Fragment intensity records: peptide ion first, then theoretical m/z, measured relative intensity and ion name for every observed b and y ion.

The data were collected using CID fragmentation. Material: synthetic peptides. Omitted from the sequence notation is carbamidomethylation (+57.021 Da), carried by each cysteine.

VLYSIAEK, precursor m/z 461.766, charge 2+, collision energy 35
213.160 / 280 (b2); 274.158 / 20 (y5^2);
347.193 / 20 (y3); 355.690 / 20 (y6^2);
376.223 / 40 (b3); 412.232 / 50 (y7^2);
547.309 / 90 (y5); 710.372 / 1000 (y6);
823.456 / 40 (y7)

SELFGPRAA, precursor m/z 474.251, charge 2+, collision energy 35
161.092 / 30 (y2); 217.082 / 810 (b2);
309.672 / 20 (y6^2); 317.193 / 80 (y3);
330.166 / 980 (b3); 366.214 / 410 (y7^2);
394.208 / 50 (b7^2); 414.246 / 470 (y4);
429.727 / 540 (b8^2); 430.735 / 80 (y8^2);
471.267 / 120 (y5); 534.256 / 210 (b5);
618.336 / 1000 (y6); 631.309 / 40 (b6);
731.420 / 830 (y7); 787.410 / 70 (b7);
858.447 / 10 (b8)

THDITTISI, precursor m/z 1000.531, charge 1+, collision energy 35
354.141 / 40 (b3); 467.225 / 90 (b4);
568.273 / 70 (b5); 669.320 / 190 (b6);
782.404 / 1000 (b7); 869.436 / 280 (b8)

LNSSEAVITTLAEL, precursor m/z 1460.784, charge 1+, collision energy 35
602.278 / 20 (b6); 647.361 / 10 (y6);
701.346 / 80 (b7); 760.445 / 60 (y7);
814.430 / 210 (b8); 859.513 / 10 (y8);
915.478 / 120 (b9); 930.551 / 20 (y9);
1016.526 / 170 (b10); 1059.593 / 10 (y10);
1129.610 / 370 (b11); 1146.625 / 40 (y11);
1200.647 / 500 (b12); 1233.657 / 10 (y12);
1329.690 / 1000 (b13); 1347.700 / 20 (y13)

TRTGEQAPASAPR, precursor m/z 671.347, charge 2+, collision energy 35
258.156 / 154 (b2); 272.172 / 135 (y2);
299.669 / 77 (y6^2); 337.167 / 38 (b6^2);
343.209 / 58 (y3); 359.204 / 58 (b3);
399.217 / 115 (y8^2); 416.225 / 96 (b4);
421.212 / 19 (b8^2); 430.241 / 173 (y4);
492.249 / 58 (y10^2); 500.246 / 58 (b10^2);
501.278 / 231 (y5); 542.773 / 135 (y11^2);
545.268 / 596 (b5); 584.291 / 154 (b12^2);
598.331 / 1000 (y6); 620.823 / 385 (y12^2);
744.363 / 461 (b7); 797.426 / 885 (y8);
841.416 / 58 (b8); 912.453 / 154 (b9);
926.469 / 154 (y9); 983.490 / 346 (y10);
999.485 / 173 (b10); 1070.522 / 596 (b11);
1084.538 / 654 (y11); 1167.575 / 135 (b12)

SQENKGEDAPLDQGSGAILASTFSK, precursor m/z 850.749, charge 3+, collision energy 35
345.140 / 30 (b3); 381.213 / 80 (y3);
387.175 / 20 (b7^2); 482.261 / 170 (y4);
528.733 / 50 (b10^2); 541.298 / 40 (y11^2);
569.293 / 610 (y5); 569.809 / 190 (y12^2);
585.275 / 60 (b11^2); 587.278 / 50 (b5);
633.838 / 90 (y13^2); 640.330 / 670 (y6);
642.789 / 150 (b12^2); 644.300 / 30 (b6);
691.352 / 130 (y14^2); 706.818 / 230 (b13^2);
735.329 / 240 (b14^2); 747.894 / 20 (y15^2);
753.414 / 800 (y7); 773.342 / 90 (b7);
778.845 / 300 (b15^2); 796.420 / 1000 (y16^2);
807.356 / 160 (b16^2); 831.938 / 360 (y17^2);
842.874 / 110 (b17^2); 866.498 / 460 (y8);
888.369 / 180 (b8); 889.452 / 110 (y18^2);
899.416 / 520 (b18^2); 937.535 / 240 (y9);
953.973 / 40 (y19^2); 955.958 / 600 (b19^2);
959.406 / 740 (b9); 982.484 / 260 (y20^2);
991.477 / 620 (b20^2); 994.557 / 490 (y10);
1034.993 / 250 (b21^2); 1046.531 / 70 (y21^2);
1056.459 / 30 (b10); 1081.589 / 260 (y11);
1085.517 / 100 (b22^2); 1103.553 / 30 (y22^2);
1138.610 / 510 (y12); 1159.051 / 140 (b23^2);
1168.074 / 160 (y23^2); 1169.543 / 200 (b11);
1202.567 / 130 (b24^2); 1266.669 / 160 (y13);
1284.570 / 140 (b12); 1381.696 / 90 (y14);
1412.629 / 20 (b13); 1494.780 / 20 (y15)

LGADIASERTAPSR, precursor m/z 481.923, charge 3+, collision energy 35
171.113 / 70 (b2); 242.150 / 40 (b3);
344.198 / 30 (y6^2); 357.177 / 90 (b4);
408.720 / 30 (y7^2); 430.241 / 40 (y4);
452.236 / 230 (y8^2); 457.241 / 10 (b9^2);
470.261 / 60 (b5); 487.754 / 230 (y9^2);
507.764 / 20 (b10^2); 531.289 / 20 (y5);
541.298 / 20 (b6); 544.296 / 240 (y10^2);
601.810 / 340 (y11^2); 628.330 / 20 (b7);
637.328 / 640 (y12^2); 665.839 / 1000 (y13^2)

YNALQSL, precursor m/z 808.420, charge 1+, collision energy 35
278.114 / 120 (b2); 347.193 / 180 (y3);
349.151 / 250 (b3); 460.277 / 210 (y4);
462.235 / 350 (b4); 531.314 / 300 (y5);
590.293 / 1000 (b5); 645.357 / 50 (y6);
677.325 / 550 (b6)

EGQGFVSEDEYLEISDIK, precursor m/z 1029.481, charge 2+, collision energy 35
375.224 / 30 (y3); 462.256 / 210 (y4);
519.220 / 30 (b5); 555.290 / 20 (y9^2);
575.340 / 150 (y5); 618.288 / 60 (b6);
704.383 / 250 (y6); 705.320 / 60 (b7);
817.467 / 200 (y7); 834.363 / 30 (b8);
872.420 / 10 (y15^2); 936.449 / 40 (y16^2);
949.390 / 60 (b9); 980.530 / 170 (y8);
1078.432 / 40 (b10); 1109.573 / 90 (y9);
1224.599 / 290 (y10); 1241.496 / 40 (b11);
1353.642 / 160 (y11); 1354.580 / 190 (b12);
1440.674 / 1000 (y12); 1483.622 / 80 (b13);
1539.742 / 320 (y13); 1596.706 / 110 (b14);
1683.738 / 40 (b15); 1686.811 / 50 (y14);
1743.832 / 70 (y15); 1798.765 / 30 (b16)

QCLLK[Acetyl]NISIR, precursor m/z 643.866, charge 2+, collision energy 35
288.203 / 120 (y2); 289.096 / 90 (b2);
375.235 / 730 (y3); 386.737 / 20 (y6^2);
402.181 / 70 (b3); 443.279 / 100 (y7^2);
488.319 / 260 (y4); 500.268 / 140 (b8^2);
515.265 / 150 (b4); 579.837 / 70 (y9^2);
602.362 / 1000 (y5); 685.370 / 70 (b5);
772.468 / 850 (y6); 799.413 / 30 (b6);
885.552 / 350 (y7); 912.497 / 90 (b7);
998.636 / 240 (y8); 999.529 / 100 (b8);
1112.613 / 50 (b9); 1158.666 / 20 (y9)